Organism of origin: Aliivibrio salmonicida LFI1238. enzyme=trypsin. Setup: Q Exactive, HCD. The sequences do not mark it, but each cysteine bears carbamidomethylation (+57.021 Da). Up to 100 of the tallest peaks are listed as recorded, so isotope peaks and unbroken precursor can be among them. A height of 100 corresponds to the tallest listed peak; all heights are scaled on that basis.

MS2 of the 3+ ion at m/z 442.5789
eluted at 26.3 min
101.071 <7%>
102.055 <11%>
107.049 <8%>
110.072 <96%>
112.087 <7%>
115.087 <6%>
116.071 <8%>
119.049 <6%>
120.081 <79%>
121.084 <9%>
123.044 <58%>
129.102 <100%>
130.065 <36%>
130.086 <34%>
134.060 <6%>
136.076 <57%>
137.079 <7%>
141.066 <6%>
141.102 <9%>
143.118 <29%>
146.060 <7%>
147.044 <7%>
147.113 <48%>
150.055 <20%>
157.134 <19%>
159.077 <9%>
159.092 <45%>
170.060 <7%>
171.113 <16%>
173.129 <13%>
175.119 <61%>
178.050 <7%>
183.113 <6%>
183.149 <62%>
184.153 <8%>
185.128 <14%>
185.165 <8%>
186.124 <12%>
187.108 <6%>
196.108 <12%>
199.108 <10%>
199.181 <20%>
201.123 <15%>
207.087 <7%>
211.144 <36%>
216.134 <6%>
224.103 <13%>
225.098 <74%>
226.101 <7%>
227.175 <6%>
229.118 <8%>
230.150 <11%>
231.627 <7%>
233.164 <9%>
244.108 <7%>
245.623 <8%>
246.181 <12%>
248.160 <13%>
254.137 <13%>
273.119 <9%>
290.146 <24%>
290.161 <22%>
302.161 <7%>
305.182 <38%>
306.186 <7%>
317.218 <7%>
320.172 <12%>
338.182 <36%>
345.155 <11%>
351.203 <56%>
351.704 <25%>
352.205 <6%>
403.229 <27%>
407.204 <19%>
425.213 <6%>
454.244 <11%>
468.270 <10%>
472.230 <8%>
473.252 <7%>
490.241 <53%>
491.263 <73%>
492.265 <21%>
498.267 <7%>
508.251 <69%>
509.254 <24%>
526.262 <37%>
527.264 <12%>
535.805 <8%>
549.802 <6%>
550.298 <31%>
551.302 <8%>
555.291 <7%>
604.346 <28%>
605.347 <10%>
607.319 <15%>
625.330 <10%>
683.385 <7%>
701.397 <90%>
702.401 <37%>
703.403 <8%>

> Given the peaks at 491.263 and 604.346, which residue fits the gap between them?
Peak-to-peak difference 113.083; matches leucine or isoleucine (L/I), residue mass 113.084.

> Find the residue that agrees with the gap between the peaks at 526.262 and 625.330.
The spacing comes out at 99.068. That corresponds to valine (V), residue mass 99.068.

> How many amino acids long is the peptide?
12 amino acid residues.

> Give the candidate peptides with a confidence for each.
HSLSTVPLWGTK
Match confidence: 99%

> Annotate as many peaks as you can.
110.072 is immonium H; 116.071 is y2-NH3^2; 129.102 is y1-H2O; 130.086 is y1-NH3; 141.066 is int(GT-H2O); 147.113 is y1; 159.077 is int(GT); 159.092 is immonium W; 173.129 is int(SL-CO); 183.113 is int(SL-H2O); 183.149 is int(PL-CO); 184.153 is int(PL-CO) iso1; 201.123 is int(SL); 207.087 is b2-H2O; 211.144 is int(PL); 225.098 is b2; 226.101 is b2 iso1; 230.150 is y2-H2O; 244.108 is int(WG); 248.160 is y2; 305.182 is y3; 306.186 is y3 iso1; 320.172 is b3-H2O; 338.182 is b3; 345.155 is int(WGT); 351.203 is y6^2; 351.704 is y6^2 iso1; 352.205 is y6^2 iso2; 407.204 is b4-H2O; 425.213 is b4; 454.244 is int(PLWG); 473.252 is y4-H2O; 491.263 is y4; 492.265 is y4 iso1; 498.267 is a5; 508.251 is b5-H2O; 509.254 is b5-H2O iso1; 526.262 is b5; 527.264 is b5 iso1; 555.291 is int(PLWGT); 604.346 is y5; 605.347 is y5 iso1; 607.319 is b6-H2O; 625.330 is b6; 683.385 is y6-H2O; 701.397 is y6; 702.401 is y6 iso1; 703.403 is y6 iso2

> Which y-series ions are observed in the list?
y1, y2, y3, y4, y5 and y6.

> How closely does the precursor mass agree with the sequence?
The calculated m/z is 442.5786, so the error is +0.7 ppm.

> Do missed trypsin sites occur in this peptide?
The peptide contains none.